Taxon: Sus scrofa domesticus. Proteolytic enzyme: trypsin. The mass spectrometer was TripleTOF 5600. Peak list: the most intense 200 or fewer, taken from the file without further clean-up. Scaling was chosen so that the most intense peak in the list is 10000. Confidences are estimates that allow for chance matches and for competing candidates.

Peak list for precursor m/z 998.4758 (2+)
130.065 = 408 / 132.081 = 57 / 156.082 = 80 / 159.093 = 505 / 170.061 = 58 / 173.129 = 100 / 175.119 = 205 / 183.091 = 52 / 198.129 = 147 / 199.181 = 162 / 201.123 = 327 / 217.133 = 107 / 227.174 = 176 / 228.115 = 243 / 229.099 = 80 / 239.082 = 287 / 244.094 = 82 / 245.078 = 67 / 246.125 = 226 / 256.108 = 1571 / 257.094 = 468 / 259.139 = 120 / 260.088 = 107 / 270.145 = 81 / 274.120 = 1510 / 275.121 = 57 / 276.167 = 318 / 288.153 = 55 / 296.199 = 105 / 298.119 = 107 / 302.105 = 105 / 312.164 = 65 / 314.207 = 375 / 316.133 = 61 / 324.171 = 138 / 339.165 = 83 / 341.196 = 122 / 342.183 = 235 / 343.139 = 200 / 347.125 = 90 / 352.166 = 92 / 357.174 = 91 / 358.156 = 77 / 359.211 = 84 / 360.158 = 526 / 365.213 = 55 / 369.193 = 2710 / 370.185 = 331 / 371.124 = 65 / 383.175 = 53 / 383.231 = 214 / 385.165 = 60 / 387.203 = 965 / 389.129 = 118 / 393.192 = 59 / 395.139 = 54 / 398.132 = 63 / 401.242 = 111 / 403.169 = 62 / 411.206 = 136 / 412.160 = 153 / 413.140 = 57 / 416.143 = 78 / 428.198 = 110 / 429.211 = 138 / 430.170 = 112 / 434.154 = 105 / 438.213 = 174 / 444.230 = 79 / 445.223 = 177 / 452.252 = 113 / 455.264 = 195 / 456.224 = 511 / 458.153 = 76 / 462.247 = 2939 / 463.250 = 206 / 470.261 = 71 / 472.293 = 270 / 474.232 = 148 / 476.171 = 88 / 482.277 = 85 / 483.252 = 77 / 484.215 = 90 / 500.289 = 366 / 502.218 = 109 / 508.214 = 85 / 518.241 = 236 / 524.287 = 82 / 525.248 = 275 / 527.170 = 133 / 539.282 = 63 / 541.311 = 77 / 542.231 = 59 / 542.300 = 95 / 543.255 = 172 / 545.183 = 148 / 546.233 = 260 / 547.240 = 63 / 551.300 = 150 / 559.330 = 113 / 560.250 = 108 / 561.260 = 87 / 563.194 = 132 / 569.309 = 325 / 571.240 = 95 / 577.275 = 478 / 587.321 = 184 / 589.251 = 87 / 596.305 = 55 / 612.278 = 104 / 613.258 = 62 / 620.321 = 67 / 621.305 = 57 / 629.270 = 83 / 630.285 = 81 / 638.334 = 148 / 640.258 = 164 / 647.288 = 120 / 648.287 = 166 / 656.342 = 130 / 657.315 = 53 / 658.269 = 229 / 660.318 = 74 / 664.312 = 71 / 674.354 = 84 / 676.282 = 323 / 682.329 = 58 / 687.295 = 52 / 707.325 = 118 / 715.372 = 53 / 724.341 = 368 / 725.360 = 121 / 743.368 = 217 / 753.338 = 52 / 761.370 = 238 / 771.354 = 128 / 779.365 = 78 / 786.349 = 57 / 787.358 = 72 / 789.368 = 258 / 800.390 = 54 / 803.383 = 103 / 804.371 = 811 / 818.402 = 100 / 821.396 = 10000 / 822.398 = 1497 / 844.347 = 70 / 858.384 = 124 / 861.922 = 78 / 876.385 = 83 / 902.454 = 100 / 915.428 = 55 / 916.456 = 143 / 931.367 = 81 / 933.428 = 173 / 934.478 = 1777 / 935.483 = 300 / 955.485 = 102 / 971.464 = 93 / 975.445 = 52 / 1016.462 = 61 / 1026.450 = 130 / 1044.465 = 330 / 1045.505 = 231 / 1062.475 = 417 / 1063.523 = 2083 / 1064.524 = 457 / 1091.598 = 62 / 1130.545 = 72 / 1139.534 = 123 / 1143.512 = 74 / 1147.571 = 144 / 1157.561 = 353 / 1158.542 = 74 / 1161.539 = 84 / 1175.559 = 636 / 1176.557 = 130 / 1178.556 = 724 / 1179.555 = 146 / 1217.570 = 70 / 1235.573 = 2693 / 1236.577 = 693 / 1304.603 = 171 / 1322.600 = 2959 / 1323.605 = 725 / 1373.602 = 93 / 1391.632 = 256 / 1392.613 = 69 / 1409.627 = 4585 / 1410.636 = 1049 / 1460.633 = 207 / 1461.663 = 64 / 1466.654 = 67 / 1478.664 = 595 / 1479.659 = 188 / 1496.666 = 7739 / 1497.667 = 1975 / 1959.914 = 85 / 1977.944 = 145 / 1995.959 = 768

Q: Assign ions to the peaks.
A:
y1 +R: 175.119
y2 +T: 276.167
y3 +W: 462.247
y4 +D: 577.275
y5 +F: 724.341
y6 +P: 821.396
y7 +I: 934.478
y8 +E: 1063.523
y9 +D: 1178.556
y10 +G: 1235.573
y11 +S: 1322.600
y12 +S: 1409.627
y13 +S: 1496.666
y15(2+) +IL: 861.922
b2 +WS: 274.120
b3 +I: 387.203
b4 +L: 500.289
b5 +S: 587.321
b6 +S: 674.354
b8 +SG: 818.402
b9 +D: 933.428
b10 +E: 1062.475
b11 +I: 1175.559
y2-NH3: 259.139
y3-NH3: 445.223
y4-NH3: 560.250
y6-H2O: 803.383
y6-NH3: 804.371
y8-H2O: 1045.505
y10-H2O: 1217.570
y11-H2O: 1304.603
y12-H2O: 1391.632
y12-NH3: 1392.613
y13-H2O: 1478.664
b2-H2O: 256.108
b3-H2O: 369.193
b4-H2O: 482.277
b5-H2O: 569.309
b6-H2O: 656.342
b7-H2O: 743.368
b8-H2O: 800.390
b9-H2O: 915.428
b10-H2O: 1044.465
b11-H2O: 1157.561
a2: 246.125
a3: 359.211
a4: 472.293
a11: 1147.571
prec: 1995.959
internal SI-CO: 173.129
internal IL-CO: 199.181
internal SI: 201.123
internal IL: 227.174
internal DE: 245.078
internal SGD: 260.088
internal LSS-H2O: 270.145
internal LSS: 288.153
internal SIL-H2O: 296.199
internal SIL: 314.207
internal PFD: 360.158
internal SGDE: 389.129
internal SILS: 401.242
internal PFDW: 546.233
internal PFDWT: 647.288
imm(W): 159.093
b2 iso1: 275.121
y3 iso1: 463.250
internal PFDW iso1: 547.240
y6 iso1: 822.398
y7 iso1: 935.483
y8 iso1: 1064.524
b11 iso1: 1176.557
y9 iso1: 1179.555
y10 iso1: 1236.577
y11 iso1: 1323.605
y12 iso1: 1410.636
y13-H2O iso1: 1479.659
y13 iso1: 1497.667

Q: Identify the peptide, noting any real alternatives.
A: WSILSSSGDEIPFDWTR
How sure: 99%

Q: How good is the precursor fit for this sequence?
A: Theory gives m/z 998.4760; the error is then -0.2 ppm.

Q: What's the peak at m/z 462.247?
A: m/z 462.247 is identified as y3, representing the last 3 residues (WTR), charge 1+.

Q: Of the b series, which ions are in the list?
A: b2, b3, b4, b5, b6, b8, b9, b10 and b11.

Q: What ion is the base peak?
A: At m/z 821.396: y6, corresponding to the last 6 residues (PFDWTR), charge 1+.